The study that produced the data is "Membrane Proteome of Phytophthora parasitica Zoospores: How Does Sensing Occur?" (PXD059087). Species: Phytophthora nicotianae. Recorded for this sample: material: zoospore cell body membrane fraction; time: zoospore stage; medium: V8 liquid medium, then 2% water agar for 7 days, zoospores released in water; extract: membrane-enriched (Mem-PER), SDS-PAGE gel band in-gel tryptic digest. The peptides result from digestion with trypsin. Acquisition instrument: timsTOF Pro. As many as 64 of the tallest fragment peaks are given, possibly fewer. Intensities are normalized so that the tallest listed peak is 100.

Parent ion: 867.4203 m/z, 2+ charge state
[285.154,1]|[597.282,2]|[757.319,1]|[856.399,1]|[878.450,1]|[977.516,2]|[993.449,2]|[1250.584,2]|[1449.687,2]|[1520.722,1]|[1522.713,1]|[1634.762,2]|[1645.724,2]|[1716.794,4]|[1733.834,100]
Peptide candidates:
1) VNAAQGTVHVC(+57.02)FSDTK, probability 90%
Formula: C73H116N22O25S; Calculated monoisotopic mass: 1732.8203 Da; Precursor error: +3.3 ppm; Bonds covered: 8 of 15; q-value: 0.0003; Observed mass: 1732.826 Da; Order taken from the database: A4-Q5, G6-V8, F12-K16
Fragment matches:
285.154  b3
597.282  y5
757.319  y6
856.399  y7
878.450  b9
977.516  b10
993.449  y8
1250.584  y11
1449.687  y13
1520.722  y14
1634.762  y15
1733.834  precursor